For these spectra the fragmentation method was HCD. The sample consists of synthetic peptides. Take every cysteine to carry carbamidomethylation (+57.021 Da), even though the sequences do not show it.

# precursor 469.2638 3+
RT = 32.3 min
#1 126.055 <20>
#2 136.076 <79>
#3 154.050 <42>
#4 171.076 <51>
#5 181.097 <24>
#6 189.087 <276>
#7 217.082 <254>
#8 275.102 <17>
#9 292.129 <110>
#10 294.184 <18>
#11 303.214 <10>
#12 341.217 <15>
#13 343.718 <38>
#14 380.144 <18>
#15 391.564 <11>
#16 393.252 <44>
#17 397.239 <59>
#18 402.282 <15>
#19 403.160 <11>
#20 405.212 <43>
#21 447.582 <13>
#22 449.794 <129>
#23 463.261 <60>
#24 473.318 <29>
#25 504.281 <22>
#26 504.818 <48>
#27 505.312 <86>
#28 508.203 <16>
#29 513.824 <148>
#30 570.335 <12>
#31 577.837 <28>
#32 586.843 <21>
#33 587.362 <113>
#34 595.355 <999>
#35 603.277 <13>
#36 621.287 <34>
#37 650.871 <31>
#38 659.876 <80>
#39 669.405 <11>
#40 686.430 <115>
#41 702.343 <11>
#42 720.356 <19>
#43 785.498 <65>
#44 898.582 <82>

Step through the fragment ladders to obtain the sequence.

Since the precursor at m/z 469.2638 has charge 3+, its neutral mass is 1404.770 Da.

The y-ion series, read from the C-terminus, with a start of 19.018 (water plus a proton):
y2 303.214: +284.196 = a gap that may be K + R (this step gives no order)
y3 402.282: +99.068 = V
y4 473.318: +71.036 = A
y5 587.362: +114.044 = N
y6 686.430: +99.068 = V
y7 785.498: +99.068 = V
y8 898.582: +113.084 = L/I
Interval from the last y ion to the full peptide (MH+): 507.19 = a gap, left open

b ions in order from the N-terminus, measured from a proton (1.007):
b2 217.082: +216.075 = a gap that may be D + T, or E + S (this step gives no order)
b3 380.144: +163.062 = Y
b4 508.203: +128.059 = Q
b5 621.287: +113.084 = L/I
b6 720.356: +99.069 = V

Together the steps give <gap 216.075>YQLVVNAV<gap 284.196>, with each open stretch written as its mass. L is written for L/I.

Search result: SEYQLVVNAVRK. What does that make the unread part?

216.075 Da is SE, whose residues add up to 216.075.
284.196 Da is RK, whose residues add up to 284.196.
Total: 1404.773 Da calculated, 1404.770 Da from the precursor.

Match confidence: confident, 99%
Annotation: imm(Y) 136.08; a2 189.09; b2 217.08; int YQ 292.13; y5 2+ 294.18; y2 303.21; int QLV 341.22; y6 2+ 343.72; b3 380.14; y7 2+ 393.25; y10 3+ 397.24; y3 402.28; int YQL 405.21; y8 2+ 449.79; precursor-H2O 3+ 463.26; y4 473.32; int YQLV 504.28; y9-NH3 2+ 505.31; b4 508.20; y9 2+ 513.82; y5-NH3 570.34; y10-NH3 2+ 586.84; y5 587.36; y10 2+ 595.36; b5-H2O 603.28; b5 621.29; y11-H2O 2+ 650.87; y11 2+ 659.88; y6-NH3 669.41; y6 686.43; b6-H2O 702.34; b6 720.36; y7 785.50; y8 898.58